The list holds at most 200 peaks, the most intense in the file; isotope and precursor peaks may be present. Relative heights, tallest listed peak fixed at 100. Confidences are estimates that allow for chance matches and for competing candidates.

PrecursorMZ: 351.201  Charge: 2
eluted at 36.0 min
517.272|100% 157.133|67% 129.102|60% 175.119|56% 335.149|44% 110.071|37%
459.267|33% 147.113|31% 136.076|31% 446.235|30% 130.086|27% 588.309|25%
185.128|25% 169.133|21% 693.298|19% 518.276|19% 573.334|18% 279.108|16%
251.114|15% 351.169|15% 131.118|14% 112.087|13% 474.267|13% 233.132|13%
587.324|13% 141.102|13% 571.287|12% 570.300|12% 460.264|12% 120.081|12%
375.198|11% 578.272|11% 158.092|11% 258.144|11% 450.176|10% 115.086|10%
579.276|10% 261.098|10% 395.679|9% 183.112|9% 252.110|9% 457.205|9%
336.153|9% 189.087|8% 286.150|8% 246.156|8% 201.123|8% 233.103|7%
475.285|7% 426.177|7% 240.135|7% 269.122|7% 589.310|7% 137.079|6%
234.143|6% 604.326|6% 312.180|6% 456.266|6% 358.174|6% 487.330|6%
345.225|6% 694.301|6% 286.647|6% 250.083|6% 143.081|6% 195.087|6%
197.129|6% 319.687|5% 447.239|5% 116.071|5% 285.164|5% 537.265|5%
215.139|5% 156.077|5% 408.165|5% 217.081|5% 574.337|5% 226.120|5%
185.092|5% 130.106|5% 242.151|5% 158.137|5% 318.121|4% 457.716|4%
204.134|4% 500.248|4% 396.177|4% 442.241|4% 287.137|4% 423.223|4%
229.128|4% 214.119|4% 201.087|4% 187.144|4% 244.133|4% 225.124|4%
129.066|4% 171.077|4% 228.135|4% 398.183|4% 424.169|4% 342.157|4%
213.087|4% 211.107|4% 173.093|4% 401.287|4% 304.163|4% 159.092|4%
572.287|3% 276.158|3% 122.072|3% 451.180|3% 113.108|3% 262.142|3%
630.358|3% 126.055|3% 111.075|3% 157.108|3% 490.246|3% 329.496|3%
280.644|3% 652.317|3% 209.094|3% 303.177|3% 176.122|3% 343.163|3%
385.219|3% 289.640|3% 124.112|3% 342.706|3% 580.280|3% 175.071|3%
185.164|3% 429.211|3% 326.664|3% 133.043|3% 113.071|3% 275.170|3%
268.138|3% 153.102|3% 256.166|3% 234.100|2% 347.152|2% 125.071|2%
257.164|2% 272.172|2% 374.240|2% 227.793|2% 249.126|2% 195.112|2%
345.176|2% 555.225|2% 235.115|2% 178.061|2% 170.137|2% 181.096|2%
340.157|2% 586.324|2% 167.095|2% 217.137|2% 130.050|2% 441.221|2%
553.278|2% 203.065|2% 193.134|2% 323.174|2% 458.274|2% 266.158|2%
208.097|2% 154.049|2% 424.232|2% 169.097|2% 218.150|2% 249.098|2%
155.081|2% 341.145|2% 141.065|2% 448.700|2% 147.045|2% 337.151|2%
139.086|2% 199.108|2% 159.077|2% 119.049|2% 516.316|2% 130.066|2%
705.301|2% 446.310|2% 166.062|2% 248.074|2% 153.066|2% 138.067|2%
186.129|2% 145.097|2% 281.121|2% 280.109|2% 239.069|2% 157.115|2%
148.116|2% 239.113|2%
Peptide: ALAAAER (confidence 0.90); or LAAAAER (confidence 0.05)
The order of two neighbouring residues is in doubt.
Cleavages seen: 6 of 6
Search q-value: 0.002
Protein match: Ubiquitin-like modifier-activating enzyme ATG7 (Atg7, Q9D906)
Position in protein: 410-416
Explained peaks, taking the likeliest candidate: 517.272 -> y5, 157.133 -> a2, 175.119 -> y1, 446.235 -> y4, 185.128 -> b2, 518.276 -> y5 isotope, 112.087 -> immonium R-17, 375.198 -> y3, 158.092 -> y1-17, 286.150 -> y2-18, 358.174 -> y3-17, 447.239 -> y4 isotope, 158.137 -> a2 isotope, 500.248 -> y5-17, 287.137 -> y2-17, 214.119 -> internal AAA, 304.163 -> y2, 630.358 -> y6, 157.108 -> y1-18, 176.122 -> y1 isotope, 343.163 -> internal AAAE, 429.211 -> y4-17, 256.166 -> b3, 186.129 -> b2 isotope

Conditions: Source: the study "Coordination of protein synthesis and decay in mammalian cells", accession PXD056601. The sample under study is from Mus musculus. Enzyme: trypsin. MS/MS on Orbitrap Exploris 480, fragmentation by HCD.